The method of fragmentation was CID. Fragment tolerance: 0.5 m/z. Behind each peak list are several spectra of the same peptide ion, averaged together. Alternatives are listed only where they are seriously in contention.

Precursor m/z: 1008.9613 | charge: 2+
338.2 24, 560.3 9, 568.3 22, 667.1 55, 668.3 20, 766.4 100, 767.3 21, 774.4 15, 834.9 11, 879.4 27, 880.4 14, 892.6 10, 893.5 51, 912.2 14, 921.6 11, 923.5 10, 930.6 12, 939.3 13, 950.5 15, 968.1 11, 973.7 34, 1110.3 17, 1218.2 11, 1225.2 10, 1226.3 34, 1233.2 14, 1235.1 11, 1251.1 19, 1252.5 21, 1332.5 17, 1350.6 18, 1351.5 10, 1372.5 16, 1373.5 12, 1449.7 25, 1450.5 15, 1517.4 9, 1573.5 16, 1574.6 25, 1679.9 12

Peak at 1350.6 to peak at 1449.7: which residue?
The match is valine (V): gap 99.1, residue mass 99.1.

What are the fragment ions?
  338.2 y2 +YR
  568.3 y4 +DD
  667.1 y5 +V
  766.4 y6 +V
  879.4 y7 +I
  950.5 y8 +A
  1110.3 y9 +C[Carbamidomethyl]
  1372.5 y11 +FD
  1573.5 y14 +GGS
  1350.6 b13
  1449.7 b14 +V
  1679.9 b16 +DD
  834.9 y15-18^2
  774.4 b8-18
  1332.5 b13-18
  767.3 y6+i
  880.4 y7+i
  1351.5 b13+i
  1373.5 y11+i
  1450.5 b14+i

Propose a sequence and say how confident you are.
GLC[Carbamidomethyl]LGGSFDC[Carbamidomethyl]AIVVDDYR
Assignment confidence: firm, 99%
Competing matches: none found

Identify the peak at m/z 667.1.
The ion y5 gives the peak at m/z 667.1; it corresponds to the last 5 residues (VDDYR), charge 1+.

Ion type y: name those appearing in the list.
y2, y4, y5, y6, y7, y8, y9, y11 and y14.